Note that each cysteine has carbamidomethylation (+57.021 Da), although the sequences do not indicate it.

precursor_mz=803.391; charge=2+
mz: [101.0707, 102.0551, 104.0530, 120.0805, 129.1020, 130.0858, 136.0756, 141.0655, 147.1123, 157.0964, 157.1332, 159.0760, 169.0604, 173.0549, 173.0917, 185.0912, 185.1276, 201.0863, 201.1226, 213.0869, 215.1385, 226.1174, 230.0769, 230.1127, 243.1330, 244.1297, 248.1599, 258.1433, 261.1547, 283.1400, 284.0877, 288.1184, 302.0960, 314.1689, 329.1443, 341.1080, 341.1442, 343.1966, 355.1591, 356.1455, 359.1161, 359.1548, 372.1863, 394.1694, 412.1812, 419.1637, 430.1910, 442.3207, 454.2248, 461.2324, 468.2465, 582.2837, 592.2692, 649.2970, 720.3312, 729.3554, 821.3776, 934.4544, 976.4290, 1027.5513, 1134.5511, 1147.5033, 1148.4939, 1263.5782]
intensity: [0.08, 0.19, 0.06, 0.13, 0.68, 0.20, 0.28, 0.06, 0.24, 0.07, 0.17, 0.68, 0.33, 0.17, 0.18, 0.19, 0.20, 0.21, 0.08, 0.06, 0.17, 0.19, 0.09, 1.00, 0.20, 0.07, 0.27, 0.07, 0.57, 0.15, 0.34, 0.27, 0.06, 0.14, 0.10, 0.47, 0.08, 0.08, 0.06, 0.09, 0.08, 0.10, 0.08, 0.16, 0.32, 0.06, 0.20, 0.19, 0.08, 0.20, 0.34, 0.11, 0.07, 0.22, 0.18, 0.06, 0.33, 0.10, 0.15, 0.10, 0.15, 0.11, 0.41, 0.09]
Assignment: SAALEAEITAGMAENK (99%)
PTMs: none; Chemical formula: C66H112N18O26S; Matched intensity: 43%; From protein: Uncharacterized protein (HMPREF9195_00429, A0AA87NTM1); Neutral mass: 1604.767 Da
Fragment matches:
m/z 230.11: b3
m/z 159.08: b2
m/z 129.10: y1-H2O
m/z 261.15: y2
m/z 821.38: y8
m/z 147.11: y1
m/z 649.30: y6
m/z 130.09: y1-NH3
m/z 461.23: y4
m/z 102.06: imm. E
m/z 720.33: y7
m/z 1134.55: y11
m/z 314.17: internal ALE
m/z 934.45: y9
m/z 1263.58: y12
m/z 372.19: y3-H2O
m/z 343.20: b4
m/z 454.22: b5-H2O
m/z 592.27: y5
m/z 244.13: y2-NH3
m/z 141.07: b2-H2O
m/z 104.05: imm. M
Probable second peptide in the scan: EGDGVTADMFNGYTK [z=2] - y2 248.16, b3 302.10, b4 359.12, y4 468.25, y5 582.28, y6 729.36, y10 1147.50

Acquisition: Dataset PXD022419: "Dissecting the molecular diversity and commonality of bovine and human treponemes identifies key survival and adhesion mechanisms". Sample details: material: cell pellet. Proteins were digested with trypsin. Measured on Q Exactive.